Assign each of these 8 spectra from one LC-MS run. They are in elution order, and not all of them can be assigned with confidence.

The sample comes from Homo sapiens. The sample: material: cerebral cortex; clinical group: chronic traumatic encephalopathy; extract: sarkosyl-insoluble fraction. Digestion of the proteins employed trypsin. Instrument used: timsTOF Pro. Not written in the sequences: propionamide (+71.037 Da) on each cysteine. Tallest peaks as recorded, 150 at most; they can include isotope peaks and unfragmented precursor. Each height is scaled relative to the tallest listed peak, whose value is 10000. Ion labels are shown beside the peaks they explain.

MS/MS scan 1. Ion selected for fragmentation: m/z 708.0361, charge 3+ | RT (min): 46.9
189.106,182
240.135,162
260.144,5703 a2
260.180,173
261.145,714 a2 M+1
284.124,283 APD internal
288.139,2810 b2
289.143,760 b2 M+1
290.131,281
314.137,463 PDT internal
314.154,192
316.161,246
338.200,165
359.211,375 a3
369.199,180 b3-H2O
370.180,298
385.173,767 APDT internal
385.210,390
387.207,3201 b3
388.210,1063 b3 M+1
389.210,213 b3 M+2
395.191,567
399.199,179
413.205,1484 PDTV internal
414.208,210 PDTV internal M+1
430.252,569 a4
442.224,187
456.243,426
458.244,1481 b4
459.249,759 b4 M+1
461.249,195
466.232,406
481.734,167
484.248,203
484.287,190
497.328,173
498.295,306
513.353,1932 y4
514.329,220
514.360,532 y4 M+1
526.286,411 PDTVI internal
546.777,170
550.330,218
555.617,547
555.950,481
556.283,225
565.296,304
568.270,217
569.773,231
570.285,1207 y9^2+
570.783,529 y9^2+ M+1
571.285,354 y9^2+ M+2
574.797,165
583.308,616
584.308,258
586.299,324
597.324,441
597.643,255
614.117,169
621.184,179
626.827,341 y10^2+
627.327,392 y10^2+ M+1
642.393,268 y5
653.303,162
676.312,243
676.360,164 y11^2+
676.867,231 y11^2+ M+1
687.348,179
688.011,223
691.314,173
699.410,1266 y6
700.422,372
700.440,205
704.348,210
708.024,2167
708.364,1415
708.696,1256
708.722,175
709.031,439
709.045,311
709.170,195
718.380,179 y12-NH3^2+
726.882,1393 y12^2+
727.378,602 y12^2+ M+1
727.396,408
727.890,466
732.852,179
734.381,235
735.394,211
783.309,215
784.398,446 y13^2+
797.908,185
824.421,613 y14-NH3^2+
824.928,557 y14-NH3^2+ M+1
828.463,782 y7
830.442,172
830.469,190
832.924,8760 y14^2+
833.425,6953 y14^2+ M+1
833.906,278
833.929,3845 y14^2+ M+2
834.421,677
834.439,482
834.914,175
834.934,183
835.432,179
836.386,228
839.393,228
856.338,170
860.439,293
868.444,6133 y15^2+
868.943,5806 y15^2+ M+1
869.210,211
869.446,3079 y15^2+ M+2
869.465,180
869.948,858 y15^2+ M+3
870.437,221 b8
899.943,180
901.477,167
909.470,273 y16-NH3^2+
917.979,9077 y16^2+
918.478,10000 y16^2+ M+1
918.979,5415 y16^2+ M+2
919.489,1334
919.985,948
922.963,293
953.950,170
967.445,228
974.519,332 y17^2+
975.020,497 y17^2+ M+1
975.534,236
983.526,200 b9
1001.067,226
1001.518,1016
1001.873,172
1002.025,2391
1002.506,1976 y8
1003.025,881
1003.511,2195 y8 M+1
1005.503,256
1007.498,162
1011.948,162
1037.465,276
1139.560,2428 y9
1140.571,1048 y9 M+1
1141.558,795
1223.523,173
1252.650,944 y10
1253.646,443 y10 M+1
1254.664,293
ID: CIVAPDTVIHCEGEPIKR 0.99
Elemental formula: C91H152N26O28S2
Precursor mass error: +7.2 ppm
Protein: Transitional endoplasmic reticulum ATPase (VCP, P55072)
Order taken from the database: P15-R18

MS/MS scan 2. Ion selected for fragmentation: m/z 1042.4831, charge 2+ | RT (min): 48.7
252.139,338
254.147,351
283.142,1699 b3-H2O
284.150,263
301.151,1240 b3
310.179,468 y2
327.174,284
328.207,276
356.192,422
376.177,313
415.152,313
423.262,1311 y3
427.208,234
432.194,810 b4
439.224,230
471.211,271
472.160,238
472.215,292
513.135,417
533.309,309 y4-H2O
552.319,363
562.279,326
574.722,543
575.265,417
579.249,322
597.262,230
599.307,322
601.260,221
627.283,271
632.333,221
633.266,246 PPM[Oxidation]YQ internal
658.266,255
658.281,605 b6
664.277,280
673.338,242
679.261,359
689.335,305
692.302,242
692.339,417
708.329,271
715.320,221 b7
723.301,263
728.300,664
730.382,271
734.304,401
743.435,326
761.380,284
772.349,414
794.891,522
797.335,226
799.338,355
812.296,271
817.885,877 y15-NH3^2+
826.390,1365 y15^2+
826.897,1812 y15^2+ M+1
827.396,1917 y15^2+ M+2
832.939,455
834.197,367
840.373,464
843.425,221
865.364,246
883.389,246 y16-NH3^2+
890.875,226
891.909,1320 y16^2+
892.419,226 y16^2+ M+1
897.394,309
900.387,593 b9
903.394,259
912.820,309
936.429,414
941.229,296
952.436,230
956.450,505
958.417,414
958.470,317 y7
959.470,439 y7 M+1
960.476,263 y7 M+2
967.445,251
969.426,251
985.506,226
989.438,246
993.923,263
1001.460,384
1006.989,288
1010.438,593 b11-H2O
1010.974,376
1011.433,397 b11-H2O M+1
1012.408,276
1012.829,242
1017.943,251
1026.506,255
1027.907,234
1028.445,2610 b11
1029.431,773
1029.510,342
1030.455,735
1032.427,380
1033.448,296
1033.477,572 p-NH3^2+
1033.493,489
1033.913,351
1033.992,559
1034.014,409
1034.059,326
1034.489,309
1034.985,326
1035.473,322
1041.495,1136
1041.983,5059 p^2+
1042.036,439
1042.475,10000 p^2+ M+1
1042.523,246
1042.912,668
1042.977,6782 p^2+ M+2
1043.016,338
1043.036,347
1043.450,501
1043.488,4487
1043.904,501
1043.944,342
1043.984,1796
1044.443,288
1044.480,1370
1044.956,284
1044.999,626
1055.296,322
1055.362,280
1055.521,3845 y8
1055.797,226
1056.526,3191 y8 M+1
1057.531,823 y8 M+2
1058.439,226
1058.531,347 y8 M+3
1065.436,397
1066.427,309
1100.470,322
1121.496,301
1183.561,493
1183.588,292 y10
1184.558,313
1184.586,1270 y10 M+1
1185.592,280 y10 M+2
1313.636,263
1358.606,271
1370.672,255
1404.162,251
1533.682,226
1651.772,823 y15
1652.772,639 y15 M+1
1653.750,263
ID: ATQMPEGGQGAPPM[Oxidation]YQLYK at M+1 0.90
Elemental formula: C91H139N23O29S2
Protein: DNA-dependent protein kinase catalytic subunit (PRKDC, P78527)
Order taken from the database: A1-Q3, P5-E6, G8-Q9, G10-A11, P13-Q16, Y18-K19

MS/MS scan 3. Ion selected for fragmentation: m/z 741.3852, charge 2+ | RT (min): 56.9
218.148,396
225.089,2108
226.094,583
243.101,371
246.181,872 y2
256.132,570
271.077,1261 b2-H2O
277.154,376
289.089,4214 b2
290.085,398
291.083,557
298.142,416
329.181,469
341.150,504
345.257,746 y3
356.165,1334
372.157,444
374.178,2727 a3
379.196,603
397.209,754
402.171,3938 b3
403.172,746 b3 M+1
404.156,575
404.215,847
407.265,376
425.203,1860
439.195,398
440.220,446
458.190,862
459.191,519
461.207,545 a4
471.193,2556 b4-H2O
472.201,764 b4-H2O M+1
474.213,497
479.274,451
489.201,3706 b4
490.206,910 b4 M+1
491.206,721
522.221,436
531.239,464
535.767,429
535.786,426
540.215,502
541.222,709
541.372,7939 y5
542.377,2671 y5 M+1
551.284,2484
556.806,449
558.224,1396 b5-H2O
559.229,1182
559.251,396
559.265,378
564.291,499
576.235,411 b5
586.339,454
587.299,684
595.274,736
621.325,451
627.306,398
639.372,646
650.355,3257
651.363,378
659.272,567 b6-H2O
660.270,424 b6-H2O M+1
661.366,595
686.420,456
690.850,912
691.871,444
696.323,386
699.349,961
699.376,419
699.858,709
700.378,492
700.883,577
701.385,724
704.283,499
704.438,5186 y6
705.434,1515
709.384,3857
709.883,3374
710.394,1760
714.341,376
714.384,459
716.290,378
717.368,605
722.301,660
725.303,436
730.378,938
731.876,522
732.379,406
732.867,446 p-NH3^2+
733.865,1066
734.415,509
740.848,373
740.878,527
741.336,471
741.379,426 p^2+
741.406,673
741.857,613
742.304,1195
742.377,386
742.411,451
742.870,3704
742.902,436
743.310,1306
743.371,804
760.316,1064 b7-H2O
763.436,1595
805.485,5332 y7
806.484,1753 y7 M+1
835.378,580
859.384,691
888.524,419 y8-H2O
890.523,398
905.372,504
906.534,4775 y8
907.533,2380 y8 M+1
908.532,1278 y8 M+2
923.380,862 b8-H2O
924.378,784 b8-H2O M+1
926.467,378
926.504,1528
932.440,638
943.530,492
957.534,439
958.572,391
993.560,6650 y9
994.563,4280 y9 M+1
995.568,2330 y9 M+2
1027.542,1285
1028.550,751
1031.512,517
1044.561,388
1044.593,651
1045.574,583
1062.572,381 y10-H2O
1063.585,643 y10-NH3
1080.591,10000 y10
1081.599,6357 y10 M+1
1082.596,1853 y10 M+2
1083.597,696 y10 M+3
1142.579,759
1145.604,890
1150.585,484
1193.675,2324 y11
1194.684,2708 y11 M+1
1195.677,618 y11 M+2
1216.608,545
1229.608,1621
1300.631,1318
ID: [Formyl]-EMLSSTTYPVVVK 0.90
Elemental formula: C66H108N14O22S
Precursor mass error: +5.1 ppm
Protein: Synapsin-1 (SYN1, P17600)
Order taken from the database: E1-M2, P9-V10, V12-K13

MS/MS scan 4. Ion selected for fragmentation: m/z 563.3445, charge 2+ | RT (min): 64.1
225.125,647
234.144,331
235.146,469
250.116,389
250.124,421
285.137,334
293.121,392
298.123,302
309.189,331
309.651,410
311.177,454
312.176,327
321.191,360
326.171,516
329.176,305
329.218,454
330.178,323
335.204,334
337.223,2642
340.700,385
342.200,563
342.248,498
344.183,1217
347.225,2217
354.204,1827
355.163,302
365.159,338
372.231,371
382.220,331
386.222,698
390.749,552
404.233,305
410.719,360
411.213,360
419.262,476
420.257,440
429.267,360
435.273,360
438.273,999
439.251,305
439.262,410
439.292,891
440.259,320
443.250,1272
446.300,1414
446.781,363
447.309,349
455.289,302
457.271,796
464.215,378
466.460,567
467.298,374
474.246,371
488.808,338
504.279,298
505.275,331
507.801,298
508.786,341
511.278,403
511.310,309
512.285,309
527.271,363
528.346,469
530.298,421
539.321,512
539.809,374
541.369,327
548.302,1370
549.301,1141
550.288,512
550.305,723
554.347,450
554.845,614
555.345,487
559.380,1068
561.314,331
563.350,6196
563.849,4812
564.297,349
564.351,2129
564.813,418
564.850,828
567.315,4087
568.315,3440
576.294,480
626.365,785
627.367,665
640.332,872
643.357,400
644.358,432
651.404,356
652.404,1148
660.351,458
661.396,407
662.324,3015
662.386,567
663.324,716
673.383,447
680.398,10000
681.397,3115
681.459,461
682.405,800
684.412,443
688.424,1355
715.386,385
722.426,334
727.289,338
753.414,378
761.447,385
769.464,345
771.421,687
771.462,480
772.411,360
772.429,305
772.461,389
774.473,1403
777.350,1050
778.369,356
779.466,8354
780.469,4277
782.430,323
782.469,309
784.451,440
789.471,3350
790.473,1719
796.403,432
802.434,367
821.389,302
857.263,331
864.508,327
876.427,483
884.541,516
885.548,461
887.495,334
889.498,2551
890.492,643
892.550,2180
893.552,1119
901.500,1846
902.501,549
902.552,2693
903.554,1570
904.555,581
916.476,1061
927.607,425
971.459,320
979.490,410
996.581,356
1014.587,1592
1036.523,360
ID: unknown

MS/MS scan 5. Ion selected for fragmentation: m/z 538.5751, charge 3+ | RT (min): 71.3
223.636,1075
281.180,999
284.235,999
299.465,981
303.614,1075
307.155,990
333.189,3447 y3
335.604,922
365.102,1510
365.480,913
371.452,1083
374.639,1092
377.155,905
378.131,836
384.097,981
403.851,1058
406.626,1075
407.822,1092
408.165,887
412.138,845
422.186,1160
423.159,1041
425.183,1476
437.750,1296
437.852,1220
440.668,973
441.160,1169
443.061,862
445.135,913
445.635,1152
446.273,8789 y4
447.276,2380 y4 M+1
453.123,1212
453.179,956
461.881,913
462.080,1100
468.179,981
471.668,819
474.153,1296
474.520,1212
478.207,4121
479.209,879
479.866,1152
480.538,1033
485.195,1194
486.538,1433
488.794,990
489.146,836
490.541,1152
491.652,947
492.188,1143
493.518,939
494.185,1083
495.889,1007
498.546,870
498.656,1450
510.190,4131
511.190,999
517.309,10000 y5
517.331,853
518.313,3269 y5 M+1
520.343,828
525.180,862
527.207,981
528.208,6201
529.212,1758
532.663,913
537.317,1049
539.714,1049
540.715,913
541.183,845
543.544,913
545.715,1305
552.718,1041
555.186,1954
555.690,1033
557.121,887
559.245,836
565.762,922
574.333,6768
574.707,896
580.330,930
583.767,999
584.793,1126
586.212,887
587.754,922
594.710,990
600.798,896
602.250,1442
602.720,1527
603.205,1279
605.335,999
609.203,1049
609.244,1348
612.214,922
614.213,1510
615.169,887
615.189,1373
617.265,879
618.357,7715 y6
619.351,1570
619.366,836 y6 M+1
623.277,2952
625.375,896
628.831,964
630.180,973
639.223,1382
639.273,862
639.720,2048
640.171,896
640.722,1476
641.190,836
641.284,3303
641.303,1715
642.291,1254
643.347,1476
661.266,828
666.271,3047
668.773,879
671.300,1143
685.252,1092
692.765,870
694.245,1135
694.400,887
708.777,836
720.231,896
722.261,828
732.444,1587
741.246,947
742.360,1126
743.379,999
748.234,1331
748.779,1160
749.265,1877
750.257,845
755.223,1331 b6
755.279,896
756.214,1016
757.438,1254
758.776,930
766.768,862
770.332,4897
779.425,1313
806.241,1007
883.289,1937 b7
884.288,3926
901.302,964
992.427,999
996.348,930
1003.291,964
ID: VDFPQDQLTALTGR with an iron(III) ion in place of three protons (+52.911 Da); the site is not settled 0.40

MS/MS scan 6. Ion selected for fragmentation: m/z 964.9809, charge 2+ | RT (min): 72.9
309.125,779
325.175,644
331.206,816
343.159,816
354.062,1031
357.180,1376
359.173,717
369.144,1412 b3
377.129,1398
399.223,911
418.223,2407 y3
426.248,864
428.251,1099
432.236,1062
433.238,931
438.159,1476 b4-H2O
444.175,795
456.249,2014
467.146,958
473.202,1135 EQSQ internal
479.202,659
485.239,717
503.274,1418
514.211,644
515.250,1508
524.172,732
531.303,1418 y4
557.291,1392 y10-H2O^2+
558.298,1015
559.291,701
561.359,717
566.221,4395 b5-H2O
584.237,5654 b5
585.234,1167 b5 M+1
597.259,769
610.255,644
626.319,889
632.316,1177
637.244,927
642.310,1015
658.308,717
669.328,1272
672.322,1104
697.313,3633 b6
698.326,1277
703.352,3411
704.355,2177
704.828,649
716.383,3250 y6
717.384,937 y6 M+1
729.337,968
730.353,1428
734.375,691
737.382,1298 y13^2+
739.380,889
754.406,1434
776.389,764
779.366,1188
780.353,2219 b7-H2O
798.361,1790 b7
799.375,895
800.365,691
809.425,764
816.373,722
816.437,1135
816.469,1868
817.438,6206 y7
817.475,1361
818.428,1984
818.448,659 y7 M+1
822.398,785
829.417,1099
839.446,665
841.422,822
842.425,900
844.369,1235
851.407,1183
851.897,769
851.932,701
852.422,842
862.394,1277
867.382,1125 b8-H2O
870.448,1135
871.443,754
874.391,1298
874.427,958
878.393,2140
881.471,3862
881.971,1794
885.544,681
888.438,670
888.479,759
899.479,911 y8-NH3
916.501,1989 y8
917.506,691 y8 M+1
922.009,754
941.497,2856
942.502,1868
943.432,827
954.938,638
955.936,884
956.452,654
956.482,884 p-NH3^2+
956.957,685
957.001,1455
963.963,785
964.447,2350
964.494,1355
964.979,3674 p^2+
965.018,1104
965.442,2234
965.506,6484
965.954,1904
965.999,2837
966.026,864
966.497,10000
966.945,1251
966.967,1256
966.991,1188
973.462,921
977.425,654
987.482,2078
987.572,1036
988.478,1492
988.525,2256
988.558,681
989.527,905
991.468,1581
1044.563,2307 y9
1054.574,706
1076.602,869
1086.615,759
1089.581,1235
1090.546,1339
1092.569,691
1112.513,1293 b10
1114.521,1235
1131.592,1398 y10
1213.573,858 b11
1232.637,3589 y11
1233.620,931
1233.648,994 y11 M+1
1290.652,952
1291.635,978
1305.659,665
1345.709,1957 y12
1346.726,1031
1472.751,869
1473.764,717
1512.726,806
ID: [Glu->pyro-Glu]-EEQSQITSQVTGQIGWR 0.75

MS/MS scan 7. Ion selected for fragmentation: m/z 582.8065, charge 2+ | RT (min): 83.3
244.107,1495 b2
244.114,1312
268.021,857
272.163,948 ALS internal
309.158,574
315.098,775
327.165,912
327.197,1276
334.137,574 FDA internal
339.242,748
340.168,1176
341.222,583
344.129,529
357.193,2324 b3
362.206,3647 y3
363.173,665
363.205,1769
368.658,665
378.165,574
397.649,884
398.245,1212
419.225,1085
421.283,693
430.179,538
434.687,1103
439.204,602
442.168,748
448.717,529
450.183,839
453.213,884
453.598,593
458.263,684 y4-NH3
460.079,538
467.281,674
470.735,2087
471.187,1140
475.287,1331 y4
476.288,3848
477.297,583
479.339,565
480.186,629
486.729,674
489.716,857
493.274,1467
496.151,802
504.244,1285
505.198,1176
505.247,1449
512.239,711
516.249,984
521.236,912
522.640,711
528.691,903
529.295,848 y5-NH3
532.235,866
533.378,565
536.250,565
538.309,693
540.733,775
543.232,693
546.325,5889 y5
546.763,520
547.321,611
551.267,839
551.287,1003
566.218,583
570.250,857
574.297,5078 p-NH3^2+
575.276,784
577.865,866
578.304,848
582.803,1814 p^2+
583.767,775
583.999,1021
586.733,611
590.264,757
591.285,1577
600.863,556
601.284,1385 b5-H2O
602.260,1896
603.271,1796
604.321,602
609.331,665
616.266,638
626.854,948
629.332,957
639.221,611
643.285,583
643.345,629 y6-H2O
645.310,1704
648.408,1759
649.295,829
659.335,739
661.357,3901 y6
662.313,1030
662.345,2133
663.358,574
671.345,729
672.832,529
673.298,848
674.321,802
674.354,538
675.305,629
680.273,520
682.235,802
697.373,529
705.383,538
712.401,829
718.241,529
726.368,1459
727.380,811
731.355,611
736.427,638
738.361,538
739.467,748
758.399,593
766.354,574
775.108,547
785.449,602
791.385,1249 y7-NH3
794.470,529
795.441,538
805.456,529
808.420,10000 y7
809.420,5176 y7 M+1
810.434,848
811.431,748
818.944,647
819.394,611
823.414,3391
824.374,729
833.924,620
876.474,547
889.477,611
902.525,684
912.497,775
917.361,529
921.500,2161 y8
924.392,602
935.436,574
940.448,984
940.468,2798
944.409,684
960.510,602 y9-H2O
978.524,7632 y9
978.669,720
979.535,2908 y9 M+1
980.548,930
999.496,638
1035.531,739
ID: WGIFDALSQK 0.99
Elemental formula: C55H81N13O15
Precursor mass error: +0.8 ppm
Protein: Ryanodine receptor 2 (RYR2, Q92736)
Order taken from the database: S8-K10

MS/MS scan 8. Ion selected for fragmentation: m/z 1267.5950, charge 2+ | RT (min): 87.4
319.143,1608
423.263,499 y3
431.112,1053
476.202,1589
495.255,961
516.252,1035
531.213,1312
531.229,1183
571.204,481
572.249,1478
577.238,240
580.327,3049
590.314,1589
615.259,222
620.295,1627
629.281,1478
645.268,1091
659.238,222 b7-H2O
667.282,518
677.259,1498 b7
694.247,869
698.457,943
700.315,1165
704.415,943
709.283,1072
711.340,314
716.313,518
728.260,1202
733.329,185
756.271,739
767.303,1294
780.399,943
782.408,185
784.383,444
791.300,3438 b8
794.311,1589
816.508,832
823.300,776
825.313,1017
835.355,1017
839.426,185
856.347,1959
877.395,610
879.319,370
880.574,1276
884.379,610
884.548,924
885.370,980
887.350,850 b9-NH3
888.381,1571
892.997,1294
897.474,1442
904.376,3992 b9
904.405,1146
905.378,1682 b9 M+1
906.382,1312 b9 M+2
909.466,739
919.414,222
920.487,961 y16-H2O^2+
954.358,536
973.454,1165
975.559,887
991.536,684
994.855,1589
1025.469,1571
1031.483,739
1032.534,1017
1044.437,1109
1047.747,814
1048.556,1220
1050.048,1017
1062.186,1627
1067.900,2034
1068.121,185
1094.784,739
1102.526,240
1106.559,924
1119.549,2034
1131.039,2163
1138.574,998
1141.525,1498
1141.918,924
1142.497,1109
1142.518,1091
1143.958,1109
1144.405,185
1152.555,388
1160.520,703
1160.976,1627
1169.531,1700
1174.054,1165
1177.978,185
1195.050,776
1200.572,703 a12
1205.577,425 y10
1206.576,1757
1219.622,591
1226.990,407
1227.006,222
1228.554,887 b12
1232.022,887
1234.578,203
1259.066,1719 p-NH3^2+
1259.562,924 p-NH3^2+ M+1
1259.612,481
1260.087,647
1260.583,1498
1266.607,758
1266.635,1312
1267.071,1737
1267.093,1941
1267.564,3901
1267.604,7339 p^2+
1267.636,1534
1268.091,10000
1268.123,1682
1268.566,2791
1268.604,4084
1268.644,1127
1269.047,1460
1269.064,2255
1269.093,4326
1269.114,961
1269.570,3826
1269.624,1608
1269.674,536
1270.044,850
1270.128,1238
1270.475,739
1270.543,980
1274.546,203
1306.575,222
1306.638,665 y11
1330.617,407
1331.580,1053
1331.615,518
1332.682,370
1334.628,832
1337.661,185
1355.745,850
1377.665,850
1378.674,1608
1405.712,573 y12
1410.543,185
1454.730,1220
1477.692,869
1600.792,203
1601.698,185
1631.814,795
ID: DGGQN[Deamidated]GFNIPQVTPCPEVGEYLK 0.65